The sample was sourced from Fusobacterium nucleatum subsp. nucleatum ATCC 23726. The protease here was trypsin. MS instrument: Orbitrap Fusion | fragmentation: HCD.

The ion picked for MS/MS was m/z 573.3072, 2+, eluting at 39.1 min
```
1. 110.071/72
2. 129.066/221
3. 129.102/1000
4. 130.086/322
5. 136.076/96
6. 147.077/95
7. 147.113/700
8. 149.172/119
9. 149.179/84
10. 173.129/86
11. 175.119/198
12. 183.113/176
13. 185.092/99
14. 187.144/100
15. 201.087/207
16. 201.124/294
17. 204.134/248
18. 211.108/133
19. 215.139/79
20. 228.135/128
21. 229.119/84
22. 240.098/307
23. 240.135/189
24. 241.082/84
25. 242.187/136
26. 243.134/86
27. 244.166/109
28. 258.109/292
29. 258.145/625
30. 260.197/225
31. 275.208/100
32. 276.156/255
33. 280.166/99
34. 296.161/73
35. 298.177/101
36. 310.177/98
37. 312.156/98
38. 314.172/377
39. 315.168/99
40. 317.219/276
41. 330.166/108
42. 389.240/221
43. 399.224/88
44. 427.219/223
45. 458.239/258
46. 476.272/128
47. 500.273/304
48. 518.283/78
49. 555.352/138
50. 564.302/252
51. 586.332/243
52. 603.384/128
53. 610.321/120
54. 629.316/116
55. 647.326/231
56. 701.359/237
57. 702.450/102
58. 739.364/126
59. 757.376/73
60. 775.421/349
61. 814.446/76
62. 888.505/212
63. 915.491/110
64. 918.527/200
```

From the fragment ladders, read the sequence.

Charge 2+ and m/z 573.3072 put the neutral mass of the precursor at 1144.600 Da.

y series from the C-terminal end, starting value H2O + H+ (19.018):
y1 147.113: +128.095 = K
y2 276.156: +129.043 = E
y3 389.240: +113.084 = L/I
y4 518.283: +129.043 = E
y5 647.326: +129.043 = E
y6 775.421: +128.095 = K
y7 888.505: +113.084 = L/I
MH+ exceeds the last y ion by 257.10, corresponding to a gap that may be A + W, or C(+57.02) + P, or E + Q (this step gives no order)

b-ion ladder, read starting at the N-terminus, from a single proton (1.007):
b2 258.109: +257.102 = a gap that may be A + W, or C(+57.02) + P, or E + Q (this step gives no order)
b ion 757.376: +499.267 = a gap, not read here
Delta mass, final b ion to full peptide (MH+ minus water): 370.22 = a gap, not read here

These singly charged ions give only part of the sequence: {257.102}LKEELEK. Each L may be isoleucine.

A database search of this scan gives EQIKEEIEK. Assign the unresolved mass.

EQ accounts for the 257.102 gap (calc. 257.101).
The peptide's calculated mass is 1144.598 Da.

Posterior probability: 99%
Matched peaks: y1 (147.113), y2 (276.156), y3 (389.240), y4 (518.283), y5 (647.326), y6 (775.421), y7 (888.505), b2 (258.109), b6 (757.376), y1-H2O (129.102), y1-NH3 (130.086), y2-H2O (258.145), y4-H2O (500.273), y5-H2O (629.316), b2-H2O (240.098), b2-NH3 (241.082), b5-H2O (610.321), b6-H2O (739.364), b7-NH3^2+ (427.219), p-H2O^2+ (564.302)
Probable second peptide in the scan: LNSEVTNIKK, charge 2, m/z 573.33; its peaks: b2 (228.135), y2 (275.208), b3 (315.168), y5 (603.384), y6 (702.450), y8 (918.527)